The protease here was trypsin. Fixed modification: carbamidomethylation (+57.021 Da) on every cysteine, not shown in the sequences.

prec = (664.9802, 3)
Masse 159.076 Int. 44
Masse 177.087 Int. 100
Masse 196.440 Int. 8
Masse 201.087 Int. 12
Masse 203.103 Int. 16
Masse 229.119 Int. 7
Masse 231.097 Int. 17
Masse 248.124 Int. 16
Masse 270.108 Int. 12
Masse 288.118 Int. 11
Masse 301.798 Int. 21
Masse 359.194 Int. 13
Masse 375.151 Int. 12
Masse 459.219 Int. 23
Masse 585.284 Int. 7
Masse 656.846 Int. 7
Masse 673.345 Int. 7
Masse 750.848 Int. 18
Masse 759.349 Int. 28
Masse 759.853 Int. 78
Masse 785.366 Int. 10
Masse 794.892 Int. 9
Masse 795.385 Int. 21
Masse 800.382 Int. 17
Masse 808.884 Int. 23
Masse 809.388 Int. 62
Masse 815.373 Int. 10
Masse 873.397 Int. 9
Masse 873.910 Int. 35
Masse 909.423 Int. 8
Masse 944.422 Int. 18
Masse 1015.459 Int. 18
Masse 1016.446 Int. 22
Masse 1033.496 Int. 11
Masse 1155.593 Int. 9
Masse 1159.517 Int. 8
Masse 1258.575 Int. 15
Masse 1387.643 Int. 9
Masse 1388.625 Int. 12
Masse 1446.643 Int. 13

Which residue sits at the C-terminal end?
A (alanine).

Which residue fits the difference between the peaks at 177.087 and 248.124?
The spacing of 71.037 matches alanine (A), whose residue mass is 71.037.

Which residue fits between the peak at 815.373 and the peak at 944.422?
Observed difference: 129.049. Matching residue: glutamate (E). Residue mass: 129.043.

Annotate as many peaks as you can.
y(2) 177.087; y(3) 248.124; b(2) 231.097; b(3) 359.194; b(5) 585.284; b(7) 815.373; b(8) 944.422; b(9) 1015.459; b(13) 1446.643; b(14) 2+ 759.349; b(15) 2+ 808.884; b(16) 2+ 873.397; y(2)-H2O 159.076; b(14)-NH3 2+ 750.848; b(15)-NH3 2+ 800.382; a(2) 203.103; EA internal 201.087; VE internal 229.119; SEA-H2O internal 270.108; SEA internal 288.118; SSEA internal 375.151

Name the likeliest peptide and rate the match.
TEKPETEEAKSSEAVEASA
Confidence: high, 99%

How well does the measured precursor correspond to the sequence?
theoretical_mz=664.9797; error=+0.8 ppm.

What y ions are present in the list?
y2 and y3.

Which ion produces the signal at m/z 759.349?
mz=759.349; ion=b(14) 2+; description=the first 14 residues (TEKPETEEAKSSEA), charge 2+